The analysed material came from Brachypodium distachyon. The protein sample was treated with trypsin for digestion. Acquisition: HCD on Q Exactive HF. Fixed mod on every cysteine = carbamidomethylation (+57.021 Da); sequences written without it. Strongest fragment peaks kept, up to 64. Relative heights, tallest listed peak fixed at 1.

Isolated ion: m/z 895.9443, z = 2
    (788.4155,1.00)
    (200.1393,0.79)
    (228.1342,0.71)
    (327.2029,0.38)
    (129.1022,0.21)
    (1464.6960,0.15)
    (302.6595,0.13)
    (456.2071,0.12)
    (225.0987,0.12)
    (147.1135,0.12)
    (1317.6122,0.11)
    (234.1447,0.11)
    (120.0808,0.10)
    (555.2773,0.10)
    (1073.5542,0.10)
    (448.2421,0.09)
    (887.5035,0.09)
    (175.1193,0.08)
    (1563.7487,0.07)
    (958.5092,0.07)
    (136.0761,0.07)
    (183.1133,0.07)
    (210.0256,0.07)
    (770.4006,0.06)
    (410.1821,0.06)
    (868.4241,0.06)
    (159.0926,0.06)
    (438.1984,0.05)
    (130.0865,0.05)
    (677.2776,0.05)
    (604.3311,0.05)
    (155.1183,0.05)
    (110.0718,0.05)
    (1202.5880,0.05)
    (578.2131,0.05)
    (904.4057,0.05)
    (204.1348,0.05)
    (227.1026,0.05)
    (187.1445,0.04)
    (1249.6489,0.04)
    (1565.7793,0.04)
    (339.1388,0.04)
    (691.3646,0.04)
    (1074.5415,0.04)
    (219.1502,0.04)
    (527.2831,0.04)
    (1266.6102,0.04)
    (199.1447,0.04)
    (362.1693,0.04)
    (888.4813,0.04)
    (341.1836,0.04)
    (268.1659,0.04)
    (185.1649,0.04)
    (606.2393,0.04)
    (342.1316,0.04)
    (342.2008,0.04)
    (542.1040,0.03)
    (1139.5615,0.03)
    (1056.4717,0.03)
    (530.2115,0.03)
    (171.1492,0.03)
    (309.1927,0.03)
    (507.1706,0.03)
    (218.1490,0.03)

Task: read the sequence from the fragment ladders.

At charge 2+, a precursor m/z of 895.9443 gives a neutral mass of 1789.874 Da.

In the y series, reading runs from the C-terminus and begins at water plus a proton (19.018):
y1 147.1135: +128.0957 = K
y2 234.1447: +87.0312 = S
y4 448.2421: +214.0974 = tentatively D + V, order unknown
y? 604.3311: +156.0890 = tentatively R, or G + V, order unknown
y? 691.3646: +87.0335 = S
y? 788.4155: +97.0509 = P
y? 958.5092: +170.0937 = tentatively A + V, or G + L/I, order unknown
y? 1073.5542: +115.0450 = D
y? 1202.5880: +129.0338 = E
y? 1317.6122: +115.0242 = D
y? 1464.6960: +147.0838 = F
y? 1563.7487: +99.0527 = V
From: last y ion; to: whole peptide (MH+); difference: 227.13 = tentatively A + R, or L/I + N, or Q + V, order unknown

b series from the N-terminal end, starting value H+ (1.007):
b2 228.1342: +227.1269 = tentatively A + R, or L/I + N, or Q + V, order unknown
b3 327.2029: +99.0687 = V
b? 904.4057: +577.2028 = an unresolved gap

b 904.4057 plus y 958.5092 differs from the neutral mass plus two protons by 71.03 = A
b 904.4057 plus y 788.4155 differs from the neutral mass plus two protons by 99.07 = V

Result: [227.1269]VFDEDAVPS[156.0890][214.0974]SK, incomplete where a mass is shown.

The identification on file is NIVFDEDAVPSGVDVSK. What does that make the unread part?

NI accounts for the 227.1269 gap (calc. 227.127).
GV accounts for the 156.0890 gap (calc. 156.090).
DV accounts for the 214.0974 gap (calc. 214.095).
Whole peptide: calculated 1789.873 Da, measured 1789.874.

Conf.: 99%
Peak assignments:
788.42: y8
200.14: a2
228.13: b2
327.20: b3
129.10: y1-H2O
1464.70: y14
456.21: int(PSGVD)
147.11: y1
1317.61: y13
234.14: y2
120.08: Imm-F
555.28: int(PSGVDV)
1073.55: y11
448.24: y4
1563.75: y15
958.51: y10
770.40: y8-H2O
130.09: y1-NH3
604.33: y6
1202.59: y12
904.41: b8
691.36: y7
362.17: int(VFD)
341.18: int(VPSG)
268.17: int(AVP)
309.19: b3-H2O
507.17: int(FDED)